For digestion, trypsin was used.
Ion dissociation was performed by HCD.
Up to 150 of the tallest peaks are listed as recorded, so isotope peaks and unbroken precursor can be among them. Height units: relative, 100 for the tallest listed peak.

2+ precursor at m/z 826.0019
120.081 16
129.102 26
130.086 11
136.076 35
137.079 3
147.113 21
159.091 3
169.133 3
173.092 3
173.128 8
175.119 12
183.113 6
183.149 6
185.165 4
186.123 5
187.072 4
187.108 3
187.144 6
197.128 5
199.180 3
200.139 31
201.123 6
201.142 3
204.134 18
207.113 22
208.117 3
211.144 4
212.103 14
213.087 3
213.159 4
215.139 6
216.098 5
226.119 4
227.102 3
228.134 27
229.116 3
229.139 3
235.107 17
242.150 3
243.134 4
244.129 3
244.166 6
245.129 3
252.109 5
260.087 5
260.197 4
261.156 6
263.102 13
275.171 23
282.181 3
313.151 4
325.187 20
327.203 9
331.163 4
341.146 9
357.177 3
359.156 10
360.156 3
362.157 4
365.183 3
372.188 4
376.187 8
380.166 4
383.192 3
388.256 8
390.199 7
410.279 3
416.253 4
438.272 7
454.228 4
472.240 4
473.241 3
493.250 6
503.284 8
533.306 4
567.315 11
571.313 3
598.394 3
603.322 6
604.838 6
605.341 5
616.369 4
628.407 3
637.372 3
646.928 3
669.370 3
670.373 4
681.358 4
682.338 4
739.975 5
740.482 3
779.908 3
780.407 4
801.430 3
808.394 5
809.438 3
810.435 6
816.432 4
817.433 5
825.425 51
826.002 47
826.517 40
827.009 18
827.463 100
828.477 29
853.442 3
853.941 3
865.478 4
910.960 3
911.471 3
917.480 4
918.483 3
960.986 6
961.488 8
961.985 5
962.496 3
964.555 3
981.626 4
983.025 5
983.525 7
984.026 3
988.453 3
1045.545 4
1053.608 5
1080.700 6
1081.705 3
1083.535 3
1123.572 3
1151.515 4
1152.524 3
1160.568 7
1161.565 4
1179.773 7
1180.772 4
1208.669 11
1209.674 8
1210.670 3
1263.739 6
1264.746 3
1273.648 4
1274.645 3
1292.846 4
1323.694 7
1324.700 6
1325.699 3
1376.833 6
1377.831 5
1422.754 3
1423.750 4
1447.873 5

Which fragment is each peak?
| m/z | ion |
|---|---|
| 147.113 | y1 +K |
| 204.134 | y2 +G |
| 275.171 | y3 +A |
| 388.256 | y4 +I |
| 598.394 | y6 +PL |
| 981.626 | y9 +LRN |
| 1080.700 | y10 +V |
| 1179.773 | y11 +V |
| 1292.846 | y12 +I |
| 646.928 | y12^2+ |
| 739.975 | y14^2+ +SV |
| 260.087 | b3 +GDS |
| 359.156 | b4 +V |
| 472.240 | b5 +I |
| 571.313 | b6 +V |
| 670.373 | b7 +V |
| 1053.608 | b10 +LRN |
| 1263.739 | b12 +PL |
| 1376.833 | b13 +I |
| 1447.873 | b14 +A |
| 129.102 | y1-18 |
| 130.086 | y1-17 |
| 186.123 | y2-18 |
| 187.108 | y2-17 |
| 341.146 | b4-18 |
| 454.228 | b5-18 |
| 567.315 | b11-17^2+ |
| 331.163 | a4 |
| 826.002 | precursor^2+ |
| 242.150 | internal IAG |
| 325.187 | internal NPL |
| 438.272 | internal NPLI |
| 360.156 | b4 isotope |
| 473.241 | b5 isotope |
| 740.482 | y14^2+ isotope |
| 1081.705 | y10 isotope |
| 1180.772 | y11 isotope |
| 1264.746 | b12 isotope |
| 1377.831 | b13 isotope |

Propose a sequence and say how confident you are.
GDSVIVVLRNPLIAGK
Estimated probability: 99%

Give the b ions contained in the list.
b3, b4, b5, b6, b7, b10, b12, b13 and b14.